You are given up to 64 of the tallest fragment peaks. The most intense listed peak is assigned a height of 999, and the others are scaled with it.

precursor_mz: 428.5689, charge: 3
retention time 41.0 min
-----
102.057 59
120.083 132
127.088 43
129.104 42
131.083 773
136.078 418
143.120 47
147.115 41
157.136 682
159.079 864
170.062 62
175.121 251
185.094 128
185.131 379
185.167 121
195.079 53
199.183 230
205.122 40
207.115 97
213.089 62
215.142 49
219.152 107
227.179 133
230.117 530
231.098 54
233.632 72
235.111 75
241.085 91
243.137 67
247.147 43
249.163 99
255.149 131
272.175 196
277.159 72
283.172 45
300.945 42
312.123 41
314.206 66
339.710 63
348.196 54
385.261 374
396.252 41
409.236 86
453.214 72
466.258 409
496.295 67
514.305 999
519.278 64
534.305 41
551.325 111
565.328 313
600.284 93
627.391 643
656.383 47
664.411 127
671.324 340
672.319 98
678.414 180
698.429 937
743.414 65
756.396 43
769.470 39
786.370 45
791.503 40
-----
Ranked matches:
1. EEAYILVGPHR, probability 95%
Elemental formula: C58H90N16O17 | Calculated monoisotopic mass: 1282.6670 Da | Precursor mass error: +13.9 ppm | Matched intensity: 18% | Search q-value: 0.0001 | From protein: 1-acyl-sn-glycerol-3-phosphate acyltransferase (RAK27_05735, A0AAW9JXD2) | Organism: Carnobacterium maltaromaticum | Order not fixed by the main ion series: E1-Y4, P9-H10
Assignments: 175.121 y1, 409.236 y3, 205.122 y3^2, 466.258 y4, 233.632 y4^2, 565.328 y5, 678.414 y6, 339.710 y6^2, 791.503 y7, 396.252 y7^2, 241.085 b2-18, 312.123 b3-18, 102.057 a1, 231.098 a2, 136.078 Imm-Y
Likely co-fragmented peptide: SAALELPR, charge 2, m/z 428.75; its peaks: 159.079 b2, 230.117 b3, 272.175 y2, 385.261 y3, 514.305 y4, 627.391 y5, 698.429 y6, 769.470 y7

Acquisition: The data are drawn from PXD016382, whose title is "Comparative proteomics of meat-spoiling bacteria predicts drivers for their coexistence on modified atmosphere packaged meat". Digestion enzyme: trypsin. Instrument: Q Exactive HF-X (fragmentation by HCD).